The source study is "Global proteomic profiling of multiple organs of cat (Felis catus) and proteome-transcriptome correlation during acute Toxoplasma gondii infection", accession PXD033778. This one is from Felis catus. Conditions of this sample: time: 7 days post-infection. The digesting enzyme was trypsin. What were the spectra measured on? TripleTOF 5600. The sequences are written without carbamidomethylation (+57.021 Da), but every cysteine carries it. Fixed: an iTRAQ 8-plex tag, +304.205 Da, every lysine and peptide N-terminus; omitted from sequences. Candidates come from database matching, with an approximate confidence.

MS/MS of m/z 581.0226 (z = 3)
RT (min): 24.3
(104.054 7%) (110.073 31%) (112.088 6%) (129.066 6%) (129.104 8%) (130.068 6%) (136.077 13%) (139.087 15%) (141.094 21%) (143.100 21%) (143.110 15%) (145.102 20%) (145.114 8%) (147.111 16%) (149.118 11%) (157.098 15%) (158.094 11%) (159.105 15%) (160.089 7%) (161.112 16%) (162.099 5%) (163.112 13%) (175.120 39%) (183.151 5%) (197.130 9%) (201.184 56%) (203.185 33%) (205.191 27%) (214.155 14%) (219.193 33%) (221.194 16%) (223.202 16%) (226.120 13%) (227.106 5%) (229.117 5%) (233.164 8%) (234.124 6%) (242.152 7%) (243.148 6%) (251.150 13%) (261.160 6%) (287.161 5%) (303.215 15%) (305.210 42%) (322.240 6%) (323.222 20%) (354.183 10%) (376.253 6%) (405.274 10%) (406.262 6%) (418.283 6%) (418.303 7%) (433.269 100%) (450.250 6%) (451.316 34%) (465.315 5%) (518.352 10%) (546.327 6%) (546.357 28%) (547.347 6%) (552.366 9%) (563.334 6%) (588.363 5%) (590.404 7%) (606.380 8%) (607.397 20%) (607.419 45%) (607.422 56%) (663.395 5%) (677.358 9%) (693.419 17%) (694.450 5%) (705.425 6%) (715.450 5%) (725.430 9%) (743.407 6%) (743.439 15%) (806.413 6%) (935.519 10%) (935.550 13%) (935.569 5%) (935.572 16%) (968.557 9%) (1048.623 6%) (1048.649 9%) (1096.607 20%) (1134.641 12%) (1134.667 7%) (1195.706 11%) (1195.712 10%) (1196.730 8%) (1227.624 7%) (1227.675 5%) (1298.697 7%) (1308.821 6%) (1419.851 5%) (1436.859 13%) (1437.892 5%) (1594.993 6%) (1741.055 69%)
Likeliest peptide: QIFLGGVDKR
How sure: 0.99
Runners-up: -
Mods: only the fixed ones; Molecular formula: C65[13C]14H133N21[15N]2O20; Mass error: -2.7 ppm; Share of listed intensity explained: 30%; Backbone bonds with an ion: 6 of 9; From protein: ADP/ATP translocase (SLC25A4, A0ABI7VVA2); Location: 134-143; Species: Felis catus; Neutral mass: 1740.046 Da
Peak labels: 175.120 (y(1)+), 607.419 (y(2)+), 935.550 (y(6)+), 1048.649 (y(7)+), 1195.712 (y(8)+), 433.269 (b(1)+), 546.357 (b(2)+), 693.419 (b(3)+), 1134.641 (b(8)+), 158.094 (y(1)-NH3+), 590.404 (y(2)-NH3+), 705.425 (y(3)-NH3+), 405.274 (a(1)+), 518.352 (a(2)+), 1741.055 (p+), 112.088 (imm(R-NH3)), 305.210 (tag ion)